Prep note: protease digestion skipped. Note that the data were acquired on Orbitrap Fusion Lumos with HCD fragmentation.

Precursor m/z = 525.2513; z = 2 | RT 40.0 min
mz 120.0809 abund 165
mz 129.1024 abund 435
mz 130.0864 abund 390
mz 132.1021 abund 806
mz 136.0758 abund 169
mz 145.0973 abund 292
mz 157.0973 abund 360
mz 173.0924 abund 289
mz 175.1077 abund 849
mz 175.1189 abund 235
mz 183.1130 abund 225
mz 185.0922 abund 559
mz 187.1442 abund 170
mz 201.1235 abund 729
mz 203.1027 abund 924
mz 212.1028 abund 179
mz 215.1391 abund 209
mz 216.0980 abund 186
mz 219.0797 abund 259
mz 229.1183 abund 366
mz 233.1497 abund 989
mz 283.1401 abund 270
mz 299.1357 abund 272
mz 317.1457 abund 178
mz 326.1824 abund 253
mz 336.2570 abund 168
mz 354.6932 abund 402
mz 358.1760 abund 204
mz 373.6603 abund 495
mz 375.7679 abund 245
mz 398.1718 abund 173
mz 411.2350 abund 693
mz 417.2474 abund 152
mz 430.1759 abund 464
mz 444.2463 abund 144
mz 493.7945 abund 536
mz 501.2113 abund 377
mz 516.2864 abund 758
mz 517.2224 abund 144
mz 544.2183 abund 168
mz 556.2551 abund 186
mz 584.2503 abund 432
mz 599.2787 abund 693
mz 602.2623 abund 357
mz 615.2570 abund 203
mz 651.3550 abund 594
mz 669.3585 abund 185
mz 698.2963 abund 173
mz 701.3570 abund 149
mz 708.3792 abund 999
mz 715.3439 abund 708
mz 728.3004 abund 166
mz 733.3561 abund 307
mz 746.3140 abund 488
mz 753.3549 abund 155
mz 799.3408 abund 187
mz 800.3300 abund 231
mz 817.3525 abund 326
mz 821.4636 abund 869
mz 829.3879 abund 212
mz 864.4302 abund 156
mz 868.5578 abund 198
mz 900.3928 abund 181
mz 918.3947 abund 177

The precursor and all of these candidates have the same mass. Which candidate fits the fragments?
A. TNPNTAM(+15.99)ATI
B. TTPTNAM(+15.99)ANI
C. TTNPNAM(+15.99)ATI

Answer: C

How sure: very strong
Annotated peaks:
| m/z | ion |
|---|---|
| 132.1021 | y1 |
| 175.1077 | a2 |
| 185.0922 | b2-H2O |
| 203.1027 | b2 |
| 215.1391 | y2-H2O |
| 233.1497 | y2 |
| 283.1401 | int PNA |
| 299.1357 | b3-H2O |
| 317.1457 | b3 |
| 430.1759 | int PNAM(+15.99) |
| 501.2113 | int PNAM(+15.99)A |
| 599.2787 | b6 |
| 602.2623 | int PNAM(+15.99)AT |
| 669.3585 | y7-CH4SO |
| 715.3439 | y7-H2O |
| 728.3004 | b7-H2O |
| 733.3561 | y7 |
| 746.3140 | b7 |
| 753.3549 | b8-CH4SO |
| 799.3408 | b8-H2O |
| 800.3300 | b8-NH3 |
| 817.3525 | b8 |
| 829.3879 | y8-H2O |
| 900.3928 | b9-H2O |
| 918.3947 | b9 |